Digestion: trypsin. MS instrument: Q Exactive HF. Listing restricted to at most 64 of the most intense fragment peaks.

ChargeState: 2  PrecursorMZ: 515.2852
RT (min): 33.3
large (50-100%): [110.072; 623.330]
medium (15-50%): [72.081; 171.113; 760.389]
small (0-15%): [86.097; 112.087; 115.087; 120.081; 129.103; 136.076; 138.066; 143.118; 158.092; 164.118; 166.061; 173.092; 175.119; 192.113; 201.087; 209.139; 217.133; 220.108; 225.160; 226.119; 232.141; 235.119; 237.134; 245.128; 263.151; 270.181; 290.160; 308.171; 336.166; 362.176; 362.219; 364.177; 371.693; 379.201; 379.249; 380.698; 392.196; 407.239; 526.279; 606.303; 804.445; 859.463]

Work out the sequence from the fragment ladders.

Precursor (2+) at m/z 515.2852: neutral mass 1028.556 Da.

y-ion ladder, read starting at the C-terminus, from H2O plus a proton (19.018):
y1 175.119: +156.101 = R
y2 232.141: +57.022 = G
y4 526.279: +294.138 = tentatively F + F
y5 623.330: +97.051 = P
y6 760.389: +137.059 = H
y7 859.463: +99.074 = V
From the final y ion to the whole peptide (MH+): 170.10 = a gap, perhaps A + V, or G + L/I

The b series goes from the N-terminus, and its starting value is a proton (1.007):
b2 171.113: +170.106 = a gap, perhaps A + V, or G + L/I
b3 270.181: +99.068 = V
b4 407.239: +137.058 = H

What the steps support is (170.106 Da)VHP(294.138 Da)GR; they leave the rest open.

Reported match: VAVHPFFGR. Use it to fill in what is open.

170.106 Da is VA, whose residues add up to 170.106.
294.138 Da is FF, whose residues add up to 294.137.
Calculated mass 1028.556 Da; observed 1028.556 Da.

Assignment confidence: confident, 99%
Matched peaks: y1 = 175.119, y2 = 232.141, y4 = 526.279, y5 = 623.330, y6 = 760.389, y6++ = 380.698, y7 = 859.463, b2 = 171.113, b3 = 270.181, b4 = 407.239, y1-NH3 = 158.092, y5-NH3 = 606.303, a2 = 143.118, internal VH-CO = 209.139, internal PF-CO = 217.133, internal HP = 235.119, internal VH = 237.134, internal PF = 245.128, internal AVH = 308.171, internal PFF = 392.196, imm. V = 72.081, imm. H = 110.072, imm. R-NH3 = 112.087, imm. F = 120.081